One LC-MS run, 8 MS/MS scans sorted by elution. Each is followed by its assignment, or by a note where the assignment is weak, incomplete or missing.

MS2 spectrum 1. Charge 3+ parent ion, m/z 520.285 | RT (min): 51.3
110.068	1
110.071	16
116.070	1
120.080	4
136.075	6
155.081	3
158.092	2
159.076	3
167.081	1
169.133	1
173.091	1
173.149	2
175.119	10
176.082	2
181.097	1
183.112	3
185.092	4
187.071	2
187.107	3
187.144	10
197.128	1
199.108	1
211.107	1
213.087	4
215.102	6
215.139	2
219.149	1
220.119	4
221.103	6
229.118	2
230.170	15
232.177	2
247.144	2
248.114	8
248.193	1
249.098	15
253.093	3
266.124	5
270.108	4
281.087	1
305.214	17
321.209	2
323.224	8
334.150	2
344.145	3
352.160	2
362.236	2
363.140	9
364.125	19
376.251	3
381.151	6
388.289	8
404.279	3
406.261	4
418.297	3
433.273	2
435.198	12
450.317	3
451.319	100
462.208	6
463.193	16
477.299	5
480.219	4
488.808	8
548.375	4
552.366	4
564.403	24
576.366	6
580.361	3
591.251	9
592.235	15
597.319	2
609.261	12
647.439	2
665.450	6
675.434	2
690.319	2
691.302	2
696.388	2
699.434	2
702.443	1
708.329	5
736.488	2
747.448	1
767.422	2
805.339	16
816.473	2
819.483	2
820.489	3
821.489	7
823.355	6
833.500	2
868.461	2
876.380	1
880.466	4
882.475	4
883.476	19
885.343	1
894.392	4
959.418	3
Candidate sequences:
1. QHDVEVDATLK(tmtpro) | secure
Calculated mass: 1557.8323 Da; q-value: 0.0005; Source protein: Collagen alpha-1(II) chain (Col2a1, P28481)
Ions assigned: imm(H) (110.071), internal AT-H2O (155.081), internal DA-CO (159.076), internal AT (173.091), internal DA (187.071), internal DV-CO (187.107), internal TL-CO (187.144), internal TL-H2O (197.128), internal VE-H2O (211.107), internal DV (215.102), internal TL (215.139), internal VE (229.118), b(2)-H2O (248.114), b(2)-NH3 (249.098), internal HD (253.093), b(2) (266.124), tag ion (305.214), internal DVE (344.145), internal HDV (352.160), b(3)-H2O (363.140), b(3)-NH3 (364.125), b(3) (381.151), y(1) (451.319), b(4)-H2O (462.208), b(4)-NH3 (463.193), b(4) (480.219), y(2) (564.403), b(5)-H2O (591.251), b(5)-NH3 (592.235), b(5) (609.261), y(3)-H2O (647.439), y(3) (665.450), b(6)-H2O (690.319), b(6)-NH3 (691.302), b(6) (708.329), y(4) (736.488), b(7)-H2O (805.339), b(7) (823.355), y(5)-H2O (833.500), b(8)-H2O (876.380), b(8) (894.392)

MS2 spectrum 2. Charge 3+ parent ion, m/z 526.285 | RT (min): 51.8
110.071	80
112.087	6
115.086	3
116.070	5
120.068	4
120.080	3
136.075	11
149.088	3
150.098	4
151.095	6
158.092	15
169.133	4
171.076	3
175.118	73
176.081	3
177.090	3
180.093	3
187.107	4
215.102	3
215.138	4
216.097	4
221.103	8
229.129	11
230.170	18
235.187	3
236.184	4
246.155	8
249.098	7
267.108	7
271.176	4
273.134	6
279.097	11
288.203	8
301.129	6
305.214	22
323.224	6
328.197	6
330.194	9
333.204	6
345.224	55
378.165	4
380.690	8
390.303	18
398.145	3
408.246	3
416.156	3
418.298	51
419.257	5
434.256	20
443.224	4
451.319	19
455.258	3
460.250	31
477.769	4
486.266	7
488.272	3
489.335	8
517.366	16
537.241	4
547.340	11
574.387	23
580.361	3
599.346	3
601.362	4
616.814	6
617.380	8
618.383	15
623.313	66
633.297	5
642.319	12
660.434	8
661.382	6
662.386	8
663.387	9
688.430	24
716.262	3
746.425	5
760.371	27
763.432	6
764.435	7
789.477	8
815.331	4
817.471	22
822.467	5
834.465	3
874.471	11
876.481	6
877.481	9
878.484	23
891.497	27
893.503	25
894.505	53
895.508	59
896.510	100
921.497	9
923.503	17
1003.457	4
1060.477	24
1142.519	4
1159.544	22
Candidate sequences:
1. (tmtpro)-IVGNEHYDVAR | secure
Calculated mass: 1575.8330 Da; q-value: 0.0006; Source protein: ATP synthase F(1) complex catalytic subunit beta, mitochondrial (Atp5f1b, P56480)
Ions assigned: imm(H) (110.071), imm(R-NH3) (112.087), imm(Y) (136.075), y(1)-NH3 (158.092), y(1) (175.118), internal DV-CO (187.107), internal DV (215.102), y(2)-NH3 (229.129), y(2) (246.155), internal EH-H2O (249.098), internal EH (267.108), internal HY-CO (273.134), internal YD (279.097), internal HY (301.129), tag ion (305.214), y(3)-NH3 (328.197), y(3) (345.224), internal YDV (378.165), y(6) 2+ (380.690), a(1) (390.303), internal HYD (416.156), b(1) (418.298), y(4)-NH3 (443.224), y(4) (460.250), b(6) 2+ (477.769), b(2) (517.366), b(3) (574.387), b(8) 2+ (616.814), y(5) (623.313), a(4) (660.434), b(4) (688.430), y(6) (760.371), a(5) (789.477), b(5) (817.471), y(8) (1003.457), y(9) (1060.477), y(10)-NH3 (1142.519), y(10) (1159.544)

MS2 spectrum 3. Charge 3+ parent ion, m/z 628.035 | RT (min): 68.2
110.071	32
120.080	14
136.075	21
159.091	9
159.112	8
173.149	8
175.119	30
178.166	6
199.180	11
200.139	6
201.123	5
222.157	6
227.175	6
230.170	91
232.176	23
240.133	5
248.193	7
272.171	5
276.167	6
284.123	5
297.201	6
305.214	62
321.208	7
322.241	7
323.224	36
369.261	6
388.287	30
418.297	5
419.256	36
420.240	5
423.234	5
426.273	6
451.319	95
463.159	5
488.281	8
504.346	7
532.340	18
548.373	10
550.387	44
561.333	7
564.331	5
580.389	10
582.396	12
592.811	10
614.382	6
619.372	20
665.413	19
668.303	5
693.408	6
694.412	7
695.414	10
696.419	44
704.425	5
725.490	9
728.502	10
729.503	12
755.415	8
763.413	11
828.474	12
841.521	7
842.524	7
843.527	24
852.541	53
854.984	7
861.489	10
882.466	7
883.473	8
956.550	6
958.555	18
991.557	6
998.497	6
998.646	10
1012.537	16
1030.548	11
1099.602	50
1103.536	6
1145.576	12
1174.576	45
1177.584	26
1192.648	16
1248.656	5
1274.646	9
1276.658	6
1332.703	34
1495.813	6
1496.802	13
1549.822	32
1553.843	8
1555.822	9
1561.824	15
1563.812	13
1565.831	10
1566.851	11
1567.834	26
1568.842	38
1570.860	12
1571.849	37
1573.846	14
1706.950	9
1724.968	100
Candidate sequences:
1. (tmtpro)-K(tmtpro)DW(ox)YDVK(tmtpro) | probable
Calculated mass: 1881.0818 Da; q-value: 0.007
Ions assigned: imm(Y) (136.075), imm(W) (159.091), tag ion (305.214), b(1) 2+ (369.261), y(1) (451.319), y(2) (550.387), y(3) (665.413), y(4) (828.474), b(2) (852.541), y(5)-H2O (1012.537), y(5) (1030.548), y(6) (1145.576), b(5) (1332.703)

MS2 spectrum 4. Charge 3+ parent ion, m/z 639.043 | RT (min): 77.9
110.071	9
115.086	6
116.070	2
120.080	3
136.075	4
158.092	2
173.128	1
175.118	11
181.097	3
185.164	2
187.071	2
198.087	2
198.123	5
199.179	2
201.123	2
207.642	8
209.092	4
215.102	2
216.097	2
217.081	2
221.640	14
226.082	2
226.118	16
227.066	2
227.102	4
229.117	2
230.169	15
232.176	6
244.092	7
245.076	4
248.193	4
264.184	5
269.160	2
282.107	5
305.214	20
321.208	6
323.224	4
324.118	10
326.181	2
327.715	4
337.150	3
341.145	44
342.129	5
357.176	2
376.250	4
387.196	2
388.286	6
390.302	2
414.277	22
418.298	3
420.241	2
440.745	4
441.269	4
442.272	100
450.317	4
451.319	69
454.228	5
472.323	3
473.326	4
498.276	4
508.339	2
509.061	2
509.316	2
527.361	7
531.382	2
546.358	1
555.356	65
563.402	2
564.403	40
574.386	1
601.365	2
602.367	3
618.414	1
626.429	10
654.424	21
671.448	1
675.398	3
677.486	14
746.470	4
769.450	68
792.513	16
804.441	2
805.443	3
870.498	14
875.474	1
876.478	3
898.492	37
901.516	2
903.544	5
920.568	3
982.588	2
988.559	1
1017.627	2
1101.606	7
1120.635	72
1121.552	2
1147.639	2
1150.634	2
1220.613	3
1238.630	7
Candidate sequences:
1. (tmtpro)-HLVDEPQN(deam)LIK(tmtpro) | secure
Calculated mass: 1914.1072 Da; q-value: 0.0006; Source protein: Albumin (ALB, P02769)
Ions assigned: imm(H) (110.071), internal PQ-CO (198.123), internal N(deam)L-CO (201.123), internal EP-H2O (209.092), internal VD (215.102), internal QN(deam)-CO (216.097), internal DE-CO (217.081), b(1) 2+ (221.640), internal PQ (226.118), internal DE-H2O (227.066), internal EP (227.102), internal N(deam)L (229.117), internal QN(deam) (244.092), internal DE (245.076), tag ion (305.214), internal DEP-H2O (324.118), b(3) 2+ (327.715), internal PQN(deam) (341.145), internal DEP (342.129), internal QN(deam)L (357.176), a(1) (414.277), b(5)-H2O 2+ (440.745), b(1) (442.272), y(1) (451.319), internal PQN(deam)L (454.228), b(6) 2+ (498.276), y(6) 2+ (509.316), a(2) (527.361), b(2) (555.356), y(2) (564.403), a(3) (626.429), b(3) (654.424), y(3) (677.486), b(4) (769.450), y(4) (792.513), a(5) (870.498), b(5) (898.492), y(5)-NH3 (903.544), y(5) (920.568), y(6) (1017.627), b(8)-H2O (1220.613), b(8) (1238.630)

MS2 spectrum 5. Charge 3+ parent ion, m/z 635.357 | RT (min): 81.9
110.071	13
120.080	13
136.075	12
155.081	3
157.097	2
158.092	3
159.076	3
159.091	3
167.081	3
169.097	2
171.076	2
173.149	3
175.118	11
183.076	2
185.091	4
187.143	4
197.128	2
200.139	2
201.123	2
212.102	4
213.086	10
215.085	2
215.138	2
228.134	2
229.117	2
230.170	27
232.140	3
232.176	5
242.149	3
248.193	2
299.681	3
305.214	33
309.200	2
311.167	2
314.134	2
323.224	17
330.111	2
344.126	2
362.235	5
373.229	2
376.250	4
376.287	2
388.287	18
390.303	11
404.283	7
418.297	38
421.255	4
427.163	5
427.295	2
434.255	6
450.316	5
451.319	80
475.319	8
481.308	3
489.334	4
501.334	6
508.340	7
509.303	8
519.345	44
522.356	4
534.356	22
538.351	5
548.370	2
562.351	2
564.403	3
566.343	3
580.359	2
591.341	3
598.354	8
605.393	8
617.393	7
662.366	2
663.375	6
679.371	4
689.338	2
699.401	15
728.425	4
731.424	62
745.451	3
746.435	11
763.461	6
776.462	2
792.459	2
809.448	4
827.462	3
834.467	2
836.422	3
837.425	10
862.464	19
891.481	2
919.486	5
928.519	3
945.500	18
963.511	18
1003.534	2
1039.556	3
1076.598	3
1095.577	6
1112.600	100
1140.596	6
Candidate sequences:
1. (tmtpro)-ITPDMTLQTM(ox)K(tmtpro) picked at isotope +1 | secure
Calculated mass: 1902.0452 Da; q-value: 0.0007; Source protein: E3 SUMO-protein ligase RanBP2 (Ranbp2, Q9ERU9)
Ions assigned: y(2) 2+ (299.681), tag ion (305.214), internal TPD (314.134), internal PDM (344.126), a(1) (390.303), b(1) (418.297), y(1) (451.319), b(2)-H2O (501.334), b(2) (519.345), y(2)-CH4SO (534.356), y(2) (598.354), y(3) (699.401), b(4) (731.424), y(4)-CH4SO (763.461), y(4)-H2O (809.448), y(4) (827.462), a(5) (834.467), b(5) (862.464), b(6)-H2O (945.500), b(6) (963.511), b(7) (1076.598)

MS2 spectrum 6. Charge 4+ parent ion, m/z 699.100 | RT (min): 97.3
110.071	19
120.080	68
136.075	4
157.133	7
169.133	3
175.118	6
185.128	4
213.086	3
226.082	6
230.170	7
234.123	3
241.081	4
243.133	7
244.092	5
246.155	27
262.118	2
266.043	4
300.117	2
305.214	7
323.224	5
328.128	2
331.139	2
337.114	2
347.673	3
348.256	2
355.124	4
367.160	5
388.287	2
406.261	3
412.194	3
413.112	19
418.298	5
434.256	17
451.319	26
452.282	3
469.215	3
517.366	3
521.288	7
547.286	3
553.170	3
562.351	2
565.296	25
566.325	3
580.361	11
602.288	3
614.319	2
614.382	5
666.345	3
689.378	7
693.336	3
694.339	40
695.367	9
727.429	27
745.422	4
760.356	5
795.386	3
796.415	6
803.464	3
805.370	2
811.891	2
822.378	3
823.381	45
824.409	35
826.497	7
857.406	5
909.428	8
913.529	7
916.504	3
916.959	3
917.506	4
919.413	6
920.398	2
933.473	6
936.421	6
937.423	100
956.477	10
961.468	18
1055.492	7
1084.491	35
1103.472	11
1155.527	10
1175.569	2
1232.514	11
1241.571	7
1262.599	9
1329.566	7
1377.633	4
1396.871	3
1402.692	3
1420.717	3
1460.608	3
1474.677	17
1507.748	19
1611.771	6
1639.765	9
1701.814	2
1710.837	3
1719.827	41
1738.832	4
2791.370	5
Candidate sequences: no confident match

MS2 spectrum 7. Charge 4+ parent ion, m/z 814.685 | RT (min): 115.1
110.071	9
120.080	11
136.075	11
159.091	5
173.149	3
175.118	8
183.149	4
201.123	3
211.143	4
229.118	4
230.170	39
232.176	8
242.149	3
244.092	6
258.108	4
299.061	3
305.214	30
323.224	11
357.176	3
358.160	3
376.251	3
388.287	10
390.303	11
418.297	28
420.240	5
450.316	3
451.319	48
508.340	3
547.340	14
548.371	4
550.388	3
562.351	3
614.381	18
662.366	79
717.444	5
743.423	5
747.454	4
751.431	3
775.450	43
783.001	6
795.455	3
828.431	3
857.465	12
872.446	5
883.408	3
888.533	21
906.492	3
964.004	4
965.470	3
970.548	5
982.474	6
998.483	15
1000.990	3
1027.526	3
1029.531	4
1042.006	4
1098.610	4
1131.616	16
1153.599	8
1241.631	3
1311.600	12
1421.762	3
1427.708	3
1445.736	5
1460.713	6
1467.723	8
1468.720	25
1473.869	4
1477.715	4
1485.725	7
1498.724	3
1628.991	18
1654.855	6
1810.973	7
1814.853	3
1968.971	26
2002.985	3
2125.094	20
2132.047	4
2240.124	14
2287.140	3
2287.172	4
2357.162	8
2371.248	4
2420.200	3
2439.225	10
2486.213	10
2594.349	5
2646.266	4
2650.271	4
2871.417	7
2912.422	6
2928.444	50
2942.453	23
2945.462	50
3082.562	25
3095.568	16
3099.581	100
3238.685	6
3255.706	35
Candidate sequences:
1. (tmtpro)-LEDLLQDAQDEK(tmtpro)EQLNEYK(tmtpro) plus a sodium ion in place of a proton (+21.982 Da), site not determined | probable
Source protein: Plectin (Plec, Q9QXS1)
Ions assigned: imm(Y) (136.075), tag ion (305.214), internal LQD (357.176), internal EDL (358.160), a(1) (390.303), b(1) (418.297), y(1) (451.319), b(2) (547.340), y(2) (614.381), b(3) (662.366), y(3) (743.423), a(4) (747.454), b(4) (775.450), y(4) (857.465), b(5) (888.533), y(5) (970.548), y(11) 2+ (1027.526), y(6) (1098.610), b(7) (1131.616), b(10) (1445.736), y(9) (1810.973), y(12) (2125.094), y(13) (2240.124), y(16) (2594.349), precursor (3255.706)

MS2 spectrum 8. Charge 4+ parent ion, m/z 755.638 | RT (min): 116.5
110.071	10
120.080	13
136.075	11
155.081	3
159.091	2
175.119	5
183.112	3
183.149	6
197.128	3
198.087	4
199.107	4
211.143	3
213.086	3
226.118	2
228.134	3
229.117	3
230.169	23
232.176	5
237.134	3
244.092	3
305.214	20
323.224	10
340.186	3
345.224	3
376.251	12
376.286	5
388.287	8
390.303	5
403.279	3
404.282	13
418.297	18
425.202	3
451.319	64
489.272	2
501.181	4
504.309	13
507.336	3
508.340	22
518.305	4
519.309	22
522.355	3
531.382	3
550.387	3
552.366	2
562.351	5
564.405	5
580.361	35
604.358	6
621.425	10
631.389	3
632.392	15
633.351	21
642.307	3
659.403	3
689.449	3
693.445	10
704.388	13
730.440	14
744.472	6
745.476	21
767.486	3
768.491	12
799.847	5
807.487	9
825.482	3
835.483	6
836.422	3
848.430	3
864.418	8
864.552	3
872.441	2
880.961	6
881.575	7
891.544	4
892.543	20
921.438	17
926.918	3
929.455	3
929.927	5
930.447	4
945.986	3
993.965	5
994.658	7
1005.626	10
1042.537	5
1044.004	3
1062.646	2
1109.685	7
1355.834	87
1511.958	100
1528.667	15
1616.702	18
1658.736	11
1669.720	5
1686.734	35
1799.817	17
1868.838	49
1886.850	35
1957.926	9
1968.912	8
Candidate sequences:
1. (tmtpro)-AQEAC(cam)GPLEMDSALSVVQNLEK(tmtpro) and a sodium ion in place of a proton (+21.982 Da), position not fixed by the fragments | probable
Source protein: Talin-1 (Tln1, P26039)
Ions assigned: tag ion (305.214), b(1) (376.251), y(1) (451.319), b(2) (504.309), y(2)-H2O (562.351), y(2) (580.361), b(3) (633.351), y(3) (693.445), b(4) (704.388), y(4) (807.487), a(5) (836.422), b(5) (864.418), b(6) (921.438), b(11) (1528.667), a(13) (1658.736), b(13)-NH3 (1669.720), b(13) (1686.734), b(14) (1799.817), b(15)-H2O (1868.838), b(15) (1886.850)

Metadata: Sampled organism(s): Mus musculus. Protease used: trypsin. The instrument used was Orbitrap Fusion Lumos.